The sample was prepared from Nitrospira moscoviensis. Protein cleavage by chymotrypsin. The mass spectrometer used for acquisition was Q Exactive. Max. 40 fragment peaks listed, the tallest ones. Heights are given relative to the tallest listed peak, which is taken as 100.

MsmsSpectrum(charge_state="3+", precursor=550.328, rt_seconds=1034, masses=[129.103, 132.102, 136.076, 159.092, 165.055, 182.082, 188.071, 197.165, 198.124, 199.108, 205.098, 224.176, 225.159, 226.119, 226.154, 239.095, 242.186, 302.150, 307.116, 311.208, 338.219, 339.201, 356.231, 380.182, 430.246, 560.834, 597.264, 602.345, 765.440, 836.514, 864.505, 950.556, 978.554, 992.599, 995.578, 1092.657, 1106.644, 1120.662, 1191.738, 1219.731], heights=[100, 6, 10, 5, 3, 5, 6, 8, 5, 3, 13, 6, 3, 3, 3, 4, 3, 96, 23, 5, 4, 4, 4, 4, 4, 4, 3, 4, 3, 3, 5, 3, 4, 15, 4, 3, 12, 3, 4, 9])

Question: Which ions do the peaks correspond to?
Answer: 205.098: y1+ | 302.150: y2+ | 430.246: y3+ | 242.186: b2+ | 356.231: b3+ | 836.514: b7+ | 950.556: b9+ | 1120.662: b11+ | 560.834: b11++ | 1219.731: b12+ | 224.176: b2-H2O+ | 225.159: b2-NH3+ | 338.219: b3-H2O+ | 339.201: b3-NH3+ | 1191.738: a12+ | 198.124: int. PQ-CO | 226.119: int. PQ | 226.154: int. KP | 159.092: W immonium

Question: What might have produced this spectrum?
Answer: KLNPQVRGGVAVKPW, very high

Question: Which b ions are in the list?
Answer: b2, b3, b7, b9, b11 and b12.

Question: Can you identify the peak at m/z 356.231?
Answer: The signal at m/z 356.231 is annotated b3+: the first 3 residues (KLN), charge 1+.

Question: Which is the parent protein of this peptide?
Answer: PorV/PorQ family protein (NITMOv2_2288, A0A0K2GCV8), residues 260 to 274.

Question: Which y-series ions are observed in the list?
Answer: y1, y2 and y3.